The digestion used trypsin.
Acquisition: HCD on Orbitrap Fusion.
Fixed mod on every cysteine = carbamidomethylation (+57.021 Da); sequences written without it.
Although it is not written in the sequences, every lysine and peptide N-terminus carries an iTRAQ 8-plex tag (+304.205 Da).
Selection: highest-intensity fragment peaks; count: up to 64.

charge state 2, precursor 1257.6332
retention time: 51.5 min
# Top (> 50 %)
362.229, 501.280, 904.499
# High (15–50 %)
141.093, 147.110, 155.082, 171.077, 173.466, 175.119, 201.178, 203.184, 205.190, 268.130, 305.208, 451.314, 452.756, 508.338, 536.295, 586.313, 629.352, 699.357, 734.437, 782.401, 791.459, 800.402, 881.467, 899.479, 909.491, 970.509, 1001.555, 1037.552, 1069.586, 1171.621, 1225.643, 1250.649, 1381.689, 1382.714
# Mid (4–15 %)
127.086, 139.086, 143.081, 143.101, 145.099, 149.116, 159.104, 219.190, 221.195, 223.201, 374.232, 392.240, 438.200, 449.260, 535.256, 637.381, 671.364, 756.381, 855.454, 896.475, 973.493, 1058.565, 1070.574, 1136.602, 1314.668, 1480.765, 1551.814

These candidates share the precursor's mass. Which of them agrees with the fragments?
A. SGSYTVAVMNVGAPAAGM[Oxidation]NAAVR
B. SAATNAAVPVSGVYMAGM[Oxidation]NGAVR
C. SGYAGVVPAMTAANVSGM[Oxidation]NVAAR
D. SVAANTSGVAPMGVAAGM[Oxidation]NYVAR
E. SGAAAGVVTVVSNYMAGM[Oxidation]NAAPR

Choice A (SGSYTVAVMNVGAPAAGM[Oxidation]NAAVR).

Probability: 0.95
Ion assignments: 175.12 -> y1, 392.24 -> b1, 449.26 -> b2, 536.30 -> b3, 671.36 -> a4, 699.36 -> b4, 782.40 -> b5-H2O, 800.40 -> b5, 881.47 -> b6-H2O, 899.48 -> b6, 909.49 -> y10-CH4SO, 970.51 -> b7, 973.49 -> y10, 1069.59 -> b8, 1225.64 -> parent-CH4SO^2, 1250.65 -> y14-CH4SO, 1314.67 -> b10, 1381.69 -> y15-CH4SO, 1480.77 -> y16-CH4SO